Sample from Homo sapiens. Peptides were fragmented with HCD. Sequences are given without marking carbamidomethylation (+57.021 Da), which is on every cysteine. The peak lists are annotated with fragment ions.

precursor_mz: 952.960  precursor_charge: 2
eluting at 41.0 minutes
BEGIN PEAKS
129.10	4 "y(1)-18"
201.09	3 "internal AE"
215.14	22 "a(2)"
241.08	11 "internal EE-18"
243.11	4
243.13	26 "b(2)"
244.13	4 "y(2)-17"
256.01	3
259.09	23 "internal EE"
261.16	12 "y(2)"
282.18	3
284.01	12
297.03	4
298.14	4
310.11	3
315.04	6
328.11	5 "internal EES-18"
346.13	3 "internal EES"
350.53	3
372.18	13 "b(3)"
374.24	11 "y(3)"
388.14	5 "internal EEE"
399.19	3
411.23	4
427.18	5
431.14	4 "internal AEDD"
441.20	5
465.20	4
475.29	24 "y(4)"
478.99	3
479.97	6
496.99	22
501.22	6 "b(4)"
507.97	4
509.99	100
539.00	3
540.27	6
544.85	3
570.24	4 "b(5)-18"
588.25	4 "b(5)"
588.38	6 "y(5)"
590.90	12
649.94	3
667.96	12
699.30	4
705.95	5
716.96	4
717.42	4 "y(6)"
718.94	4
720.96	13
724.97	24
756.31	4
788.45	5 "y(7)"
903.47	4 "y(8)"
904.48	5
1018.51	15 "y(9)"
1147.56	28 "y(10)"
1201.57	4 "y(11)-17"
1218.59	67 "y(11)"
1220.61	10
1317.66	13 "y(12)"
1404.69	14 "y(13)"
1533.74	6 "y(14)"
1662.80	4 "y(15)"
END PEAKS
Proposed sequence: LEEESVAEDDAELTLNK 99%
PTMs: none; Chemical formula: C79H129N19O35; Calculated monoisotopic mass: 1903.8898 Da; Share of listed intensity explained: 53%; Bond coverage: 14 of 16; Species: Homo sapiens; Residues the ladder does not order: L1-E2, N16-K17